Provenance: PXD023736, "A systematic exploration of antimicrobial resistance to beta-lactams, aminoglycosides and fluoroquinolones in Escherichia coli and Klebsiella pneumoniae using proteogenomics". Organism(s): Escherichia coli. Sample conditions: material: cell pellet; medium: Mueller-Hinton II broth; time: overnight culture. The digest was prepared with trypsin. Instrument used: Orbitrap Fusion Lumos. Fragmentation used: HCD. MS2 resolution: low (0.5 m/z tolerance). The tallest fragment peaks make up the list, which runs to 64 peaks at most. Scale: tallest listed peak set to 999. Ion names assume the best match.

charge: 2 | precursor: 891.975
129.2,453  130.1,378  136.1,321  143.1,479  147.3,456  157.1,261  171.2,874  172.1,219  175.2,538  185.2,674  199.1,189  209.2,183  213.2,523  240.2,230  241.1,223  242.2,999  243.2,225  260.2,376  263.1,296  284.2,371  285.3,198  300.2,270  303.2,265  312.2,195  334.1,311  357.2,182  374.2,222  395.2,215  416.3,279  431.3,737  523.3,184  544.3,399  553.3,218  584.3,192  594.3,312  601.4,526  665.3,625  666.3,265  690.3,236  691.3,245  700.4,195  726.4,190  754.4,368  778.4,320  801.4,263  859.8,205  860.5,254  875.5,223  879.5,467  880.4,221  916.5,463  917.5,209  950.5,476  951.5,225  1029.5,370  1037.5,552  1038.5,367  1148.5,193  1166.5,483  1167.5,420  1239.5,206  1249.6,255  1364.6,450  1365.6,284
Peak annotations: {"129.2": "y1-18", "147.3": "y1", "185.2": "a2", "213.2": "b2", "242.2": "y2-18", "260.2": "y2", "284.2": "b3", "357.2": "y3-17", "374.2": "y3", "431.3": "y4 or b4", "544.3": "y5", "584.3": "y6-17 or y11^2", "601.4": "y6", "700.4": "y7", "726.4": "a7", "754.4": "b7", "801.4": "y8", "916.5": "y9", "917.5": "y9+i", "1029.5": "y10", "1166.5": "y11", "1167.5": "y11+i", "1239.5": "b12"}
First choice: LVAM[Oxidation]DAHIDTVGIGNIK
Est. probability: 99%
Modifications: oxidation on M4
Elemental formula: C77H131N21O25S
Monoisotopic mass: 1781.9346 Da
Intensity explained: 42%
From protein: Uncharacterized protein YgeY (ygeY, P65809)
Location: 75-91
Protein's organism: Escherichia coli
Neutral mass: 1781.935 Da
Order not shown by the fragments: L1-V2, M4-A6, I13-G14